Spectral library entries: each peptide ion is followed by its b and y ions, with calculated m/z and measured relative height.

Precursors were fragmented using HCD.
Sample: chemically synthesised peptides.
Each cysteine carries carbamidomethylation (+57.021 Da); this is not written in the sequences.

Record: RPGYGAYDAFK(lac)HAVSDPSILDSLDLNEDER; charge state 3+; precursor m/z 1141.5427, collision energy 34
  175.119	0.53 = y1
  304.162	0.66 = y2
  419.188	0.13 = y3
  649.812	0.22 = b11^2
  718.341	0.56 = b12^2
  753.860	0.72 = b13^2
  775.358	0.44 = y6
  803.394	0.31 = b14^2
  880.395	0.57 = b8
  890.385	0.16 = y7
  904.424	0.61 = b16^2
  951.432	0.15 = b9
  1090.501	0.42 = y9
  1098.500	0.47 = b10
  1109.550	0.15 = b20^2
  1205.528	0.15 = y10
  1298.616	0.73 = b11
  1318.612	0.40 = y11
  1615.781	1.00 = y14
  1817.840	0.14 = y16

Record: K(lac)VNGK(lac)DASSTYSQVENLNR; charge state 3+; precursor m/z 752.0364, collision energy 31
  175.119	0.65 = y1
  289.162	0.18 = y2
  300.192	0.10 = b2
  323.169	0.02 = y5^2
  336.190	0.01 = b5^2
  372.704	0.11 = y6^2
  393.703	0.16 = b6^2
  402.246	0.15 = y3
  414.235	0.19 = b3
  429.222	0.24 = b7^2
  471.256	0.06 = b4
  472.738	0.45 = b8^2
  516.254	0.04 = b9^2
  516.289	0.37 = y4
  612.304	0.06 = y10^2
  645.331	1.00 = y5
  671.372	0.32 = b5
  691.825	0.05 = b12^2
  699.336	0.11 = y12^2
  734.855	0.05 = y13^2
  744.400	0.95 = y6
  786.399	0.15 = b6
  805.389	0.06 = b14^2
  857.436	0.27 = b7
  872.458	0.40 = y7
  892.427	0.04 = y15^2
  944.468	0.29 = b8
  959.490	0.71 = y8
  983.474	0.03 = b17^2
  1040.495	0.01 = b18^2
  1122.554	0.30 = y9
  1132.548	0.44 = b10
  1223.601	0.04 = y10
  1295.611	0.05 = b11
  1310.634	0.06 = y11
  1397.666	0.15 = y12
  1583.730	0.03 = y14

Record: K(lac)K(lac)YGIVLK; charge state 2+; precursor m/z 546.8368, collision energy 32
  147.113	1.00 = y1
  260.197	0.32 = y2
  265.189	0.01 = y5^2
  359.265	0.07 = y3
  401.239	0.31 = b2
  472.349	0.04 = y4
  529.371	0.10 = y5
  564.303	0.06 = b3
  621.324	0.11 = b4
  692.434	0.41 = y6
  734.408	0.08 = b5
  833.477	0.10 = b6
  892.550	0.09 = y7

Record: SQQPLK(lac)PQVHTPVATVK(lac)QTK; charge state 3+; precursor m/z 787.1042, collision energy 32
  147.113	0.19 = y1
  216.098	1.00 = b2
  248.160	0.15 = y2
  344.156	0.35 = b3
  376.219	0.05 = y3
  426.235	0.01 = b7^2
  441.209	0.01 = b4
  554.293	0.04 = b5
  572.832	0.07 = y10^2
  576.335	0.12 = y4
  608.328	0.01 = b10^2
  641.362	0.01 = y11^2
  675.404	0.02 = y5
  690.896	0.01 = y12^2
  754.409	0.05 = b6
  776.451	0.06 = y6
  803.452	0.60 = y14^2
  847.488	0.08 = y7
  903.510	0.15 = y15^2
  946.557	0.01 = y8
  960.052	0.07 = y16^2
  1008.578	0.63 = y17^2
  1043.609	0.36 = y9
  1056.576	0.01 = b18^2
  1072.607	0.04 = y18^2
  1144.657	0.10 = y10
  1215.648	0.04 = b10
  1281.716	0.10 = y11
  1380.785	0.01 = y12
  1605.896	0.17 = y14

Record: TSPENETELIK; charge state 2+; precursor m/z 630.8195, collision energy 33
  147.113	0.46 = y1
  189.087	0.17 = b2
  260.197	0.12 = y2
  286.140	0.16 = b3
  373.281	0.08 = y3
  502.324	0.03 = y4
  536.780	1.00 = y9^2
  580.296	0.03 = y10^2
  603.371	0.12 = y5
  732.414	0.07 = y6
  846.457	0.44 = y7
  975.499	0.31 = y8
  1072.552	0.41 = y9

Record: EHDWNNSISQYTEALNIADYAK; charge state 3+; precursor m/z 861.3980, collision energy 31
  147.113	0.37 = y1
  218.150	0.35 = y2
  267.109	0.33 = b2
  381.213	0.53 = y3
  382.136	0.37 = b3
  398.654	0.38 = b6^2
  442.170	0.23 = b7^2
  454.248	0.05 = y8^2
  496.240	0.69 = y4
  498.712	0.05 = b8^2
  542.228	0.05 = b9^2
  567.277	0.93 = y5
  568.215	0.12 = b4
  680.361	0.37 = y6
  682.258	0.42 = b5
  687.789	0.08 = b11^2
  738.313	0.26 = b12^2
  794.404	0.94 = y7
  796.301	0.21 = b6
  883.333	0.44 = b7
  907.488	1.00 = y8
  978.525	0.75 = y9
  996.417	0.58 = b8
  1083.449	0.13 = b9
  1107.568	0.59 = y10
  1208.616	0.98 = y11
  1211.508	0.32 = b10
  1371.679	0.27 = y12
  1374.571	0.16 = b11
  1586.770	0.11 = y14

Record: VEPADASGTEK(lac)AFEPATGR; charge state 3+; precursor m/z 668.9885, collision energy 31
  175.119	0.25 = y1
  202.616	0.01 = y4^2
  229.118	0.35 = b2
  232.140	0.08 = y2
  251.143	0.30 = y5^2
  326.171	0.01 = b3
  333.188	0.07 = y3
  389.198	0.03 = y7^2
  397.208	0.04 = b4
  404.225	0.12 = y4
  501.278	1.00 = y5
  512.235	0.05 = b5
  524.775	0.02 = y9^2
  583.272	0.13 = b6
  589.296	0.15 = y10^2
  630.321	0.38 = y6
  688.322	0.06 = b13^2
  727.326	0.02 = b8
  747.365	0.01 = y14^2
  777.389	0.49 = y7
  828.373	0.02 = b9
  840.397	0.02 = y16^2
  848.426	0.34 = y8
  888.924	0.04 = y17^2
  915.923	0.01 = b18^2
  953.445	0.01 = y18^2
  957.416	0.03 = b10
  1048.542	0.06 = y9
  1157.532	0.02 = b11
  1177.585	0.09 = y10
  1228.569	0.02 = b12
  1278.632	0.04 = y11
  1335.654	0.01 = y12
  1422.686	0.01 = y13
  1504.680	0.01 = b14

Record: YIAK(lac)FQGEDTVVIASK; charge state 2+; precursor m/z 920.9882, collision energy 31
  147.113	0.52 = y1
  234.145	0.35 = y2
  277.155	0.79 = b2
  305.182	0.59 = y3
  348.192	0.43 = b3
  418.266	0.50 = y4
  517.334	0.22 = y5
  548.308	0.38 = b4
  695.376	0.11 = b5
  717.451	0.10 = y7
  804.419	0.11 = b14^2
  823.435	0.12 = b6
  832.477	0.20 = y8
  839.457	0.03 = y15^2
  961.520	0.26 = y9
  1018.542	0.54 = y10
  1146.600	0.41 = y11
  1225.573	0.02 = b10
  1293.668	1.00 = y12
  1493.785	0.10 = y13
  1564.822	0.15 = y14

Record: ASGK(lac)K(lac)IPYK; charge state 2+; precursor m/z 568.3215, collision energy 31
  147.113	0.35 = y1
  159.076	0.29 = b2
  310.176	0.16 = y2
  360.718	0.01 = y5^2
  365.211	0.02 = b6^2
  407.229	1.00 = y3
  416.214	0.08 = b4
  460.776	0.07 = y6^2
  489.287	0.09 = y7^2
  520.313	0.22 = y4
  532.803	0.11 = y8^2
  616.330	0.08 = b5
  720.429	0.41 = y5
  729.414	0.06 = b6
  920.545	0.10 = y6
  977.567	0.22 = y7
  1064.599	0.05 = y8

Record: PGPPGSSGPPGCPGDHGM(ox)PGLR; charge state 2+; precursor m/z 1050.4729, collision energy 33
  155.081	0.12 = b2
  175.119	0.10 = y1
  252.134	0.13 = b3
  349.187	0.29 = b4
  760.840	0.17 = y15^2
  955.441	0.08 = y9
  1052.494	1.00 = y10
  1520.673	0.18 = y15

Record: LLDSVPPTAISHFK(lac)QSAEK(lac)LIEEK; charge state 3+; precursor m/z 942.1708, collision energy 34
  147.113	0.11 = y1
  227.175	0.44 = b2
  276.155	0.18 = y2
  342.202	0.35 = b3
  405.198	0.22 = y3
  429.234	0.19 = b4
  518.282	0.28 = y4
  528.303	0.07 = b5
  631.366	0.13 = y5
  823.456	0.04 = b8
  831.482	0.10 = y6
  909.468	0.04 = y14^2
  960.525	0.04 = y7
  1031.562	0.08 = y8
  1052.052	0.06 = y17^2
  1100.578	0.19 = y18^2
  1118.594	0.13 = y9
  1149.105	1.00 = y19^2
  1246.652	0.09 = y10
  1446.769	0.09 = y11
  1593.837	0.04 = y12
  1817.928	0.08 = y14

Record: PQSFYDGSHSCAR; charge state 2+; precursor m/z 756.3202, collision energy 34
  175.119	0.08 = y1
  226.119	0.64 = b2
  246.156	0.03 = y2
  313.151	0.27 = b3
  387.669	0.03 = y7^2
  406.187	0.07 = y3
  445.183	0.03 = y8^2
  460.219	0.05 = b4
  493.219	0.16 = y4
  526.714	0.05 = y9^2
  600.249	0.05 = y10^2
  630.278	0.14 = y5
  643.765	0.08 = y11^2
  707.794	0.01 = y12^2
  717.310	0.07 = y6
  738.309	0.07 = b6
  774.331	0.74 = y7
  889.358	0.46 = y8
  1052.421	0.55 = y9
  1199.490	0.32 = y10
  1286.522	1.00 = y11
  1414.580	0.08 = y12